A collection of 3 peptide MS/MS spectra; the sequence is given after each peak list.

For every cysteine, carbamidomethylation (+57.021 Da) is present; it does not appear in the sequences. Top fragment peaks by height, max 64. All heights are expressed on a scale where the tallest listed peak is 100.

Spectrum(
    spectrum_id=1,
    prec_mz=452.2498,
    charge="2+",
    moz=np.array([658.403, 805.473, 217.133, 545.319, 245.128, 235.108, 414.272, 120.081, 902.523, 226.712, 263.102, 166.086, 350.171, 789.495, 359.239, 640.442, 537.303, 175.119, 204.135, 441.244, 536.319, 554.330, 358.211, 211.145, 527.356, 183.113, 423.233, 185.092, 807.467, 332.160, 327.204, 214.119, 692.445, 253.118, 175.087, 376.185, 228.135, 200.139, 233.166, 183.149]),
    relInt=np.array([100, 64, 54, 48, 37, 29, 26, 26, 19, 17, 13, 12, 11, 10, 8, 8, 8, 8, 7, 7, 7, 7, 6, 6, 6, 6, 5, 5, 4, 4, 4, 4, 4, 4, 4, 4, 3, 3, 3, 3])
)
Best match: QVVNIPSF
ID confidence: 0.99
Other possibilities: n/a
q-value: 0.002
Protein: Small ribosomal subunit protein uS4 (RPS9, P46781)
Position in protein: 140-147
Residues the ladder does not order: Q1-V2
Annotated peaks:
y1+ 166.086
y2+ 253.118
y3+ 350.171
b2+ 228.135
b3+ 327.204
b4+ 441.244
b5+ 554.330
y2-H2O+ 235.108
y3-H2O+ 332.160
b4-H2O+ 423.233
b5-H2O+ 536.319
b5-NH3+ 537.303
a2+ 200.139
immonium F 120.081

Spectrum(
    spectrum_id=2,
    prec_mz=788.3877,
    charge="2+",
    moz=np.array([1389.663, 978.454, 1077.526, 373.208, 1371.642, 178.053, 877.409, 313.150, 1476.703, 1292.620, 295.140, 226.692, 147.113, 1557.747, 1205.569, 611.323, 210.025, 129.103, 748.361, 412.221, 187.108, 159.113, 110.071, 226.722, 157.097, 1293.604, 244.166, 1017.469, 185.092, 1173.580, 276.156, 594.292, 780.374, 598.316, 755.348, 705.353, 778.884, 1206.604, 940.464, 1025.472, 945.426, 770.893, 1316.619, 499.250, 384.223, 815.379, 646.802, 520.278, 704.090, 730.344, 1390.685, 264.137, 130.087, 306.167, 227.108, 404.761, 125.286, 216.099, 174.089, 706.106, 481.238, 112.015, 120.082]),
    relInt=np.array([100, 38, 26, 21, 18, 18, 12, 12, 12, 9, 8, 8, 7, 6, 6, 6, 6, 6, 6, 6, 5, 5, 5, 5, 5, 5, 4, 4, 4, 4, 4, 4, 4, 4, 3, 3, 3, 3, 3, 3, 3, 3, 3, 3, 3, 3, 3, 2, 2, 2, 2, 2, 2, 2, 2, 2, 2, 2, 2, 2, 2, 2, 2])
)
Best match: VSPSQVTENNFPEK
ID confidence: 0.99
Other possibilities: n/a
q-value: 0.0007
Protein: OTU domain-containing protein 4 (OTUD4, Q01804)
Position in protein: 125-138
Residues the ladder does not order: none
Annotated peaks:
y1+ 147.113
y2+ 276.156
y3+ 373.208
y4+ 520.278
y6+ 748.361
y7+ 877.409
y8+ 978.454
y9+ 1077.526
y10+ 1205.569
y11+ 1292.620
y11++ 646.802
y12+ 1389.663
y13+ 1476.703
b2+ 187.108
b5+ 499.250
b6+ 598.316
y1-H2O+ 129.103
y1-NH3+ 130.087
y6-H2O+ 730.344
y10-H2O++ 594.292
y12-H2O+ 1371.642
b5-H2O+ 481.238
a2+ 159.113
SP-CO internal 157.097
SP internal 185.092
SQ internal 216.099
PSQ-H2O internal 295.140
PSQ internal 313.150
PSQV internal 412.221
immonium F 120.082

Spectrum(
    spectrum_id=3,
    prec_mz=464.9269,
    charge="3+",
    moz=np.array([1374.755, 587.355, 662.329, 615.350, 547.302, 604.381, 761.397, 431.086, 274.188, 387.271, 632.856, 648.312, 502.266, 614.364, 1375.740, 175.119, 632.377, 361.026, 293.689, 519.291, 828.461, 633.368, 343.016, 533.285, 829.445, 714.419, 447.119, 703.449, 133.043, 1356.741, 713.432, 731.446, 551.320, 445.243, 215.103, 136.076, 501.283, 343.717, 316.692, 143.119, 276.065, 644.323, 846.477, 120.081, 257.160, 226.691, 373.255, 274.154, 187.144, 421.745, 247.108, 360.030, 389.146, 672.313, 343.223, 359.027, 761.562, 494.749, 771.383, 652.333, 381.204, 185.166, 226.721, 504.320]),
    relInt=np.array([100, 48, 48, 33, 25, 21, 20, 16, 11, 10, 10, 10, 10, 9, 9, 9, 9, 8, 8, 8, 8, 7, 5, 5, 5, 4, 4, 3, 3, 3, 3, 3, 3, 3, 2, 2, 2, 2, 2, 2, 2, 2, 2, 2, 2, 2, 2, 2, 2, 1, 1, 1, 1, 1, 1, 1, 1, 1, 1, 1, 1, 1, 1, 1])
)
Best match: QYK[Trimethyl]GIVDCIVR
ID confidence: 0.90
Other possibilities: n/a
Protein: ADP/ATP translocase 3 (SLC25A6, P12236)
Position in protein: 50-60
Residues the ladder does not order: K3-G4
Annotated peaks:
y1+ 175.119
y2+ 274.188
y3+ 387.271
y4+ 547.302
y4++ 274.154
y5+ 662.329
y6+ 761.397
y6++ 381.204
y9++ 551.320
y10++ 632.856
b4+ 519.291
b5+ 632.377
b5++ 316.692
b6+ 731.446
b7+ 846.477
y2-NH3+ 257.160
y5-H2O+ 644.323
b3-NH3+ 445.243
b4-H2O+ 501.283
b4-NH3+ 502.266
b5-H2O+ 614.364
b5-NH3+ 615.350
b6-H2O+ 713.432
b6-NH3+ 714.419
b7-H2O+ 828.461
b7-NH3+ 829.445
b8-H2O++ 494.749
a5+ 604.381
a6+ 703.449
VD internal 215.103
DC internal 276.065
DCI internal 389.146
YK[Trimethyl]GI internal 504.320
immonium C(cam) 133.043
immonium Y 136.076

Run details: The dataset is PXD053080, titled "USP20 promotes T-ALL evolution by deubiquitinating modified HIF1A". Biological source: Homo sapiens. The sample was digested using trypsin. Measured on Orbitrap Exploris 480. Processing: isotope clusters collapsed and converted to charge 1; other peaks left as measured.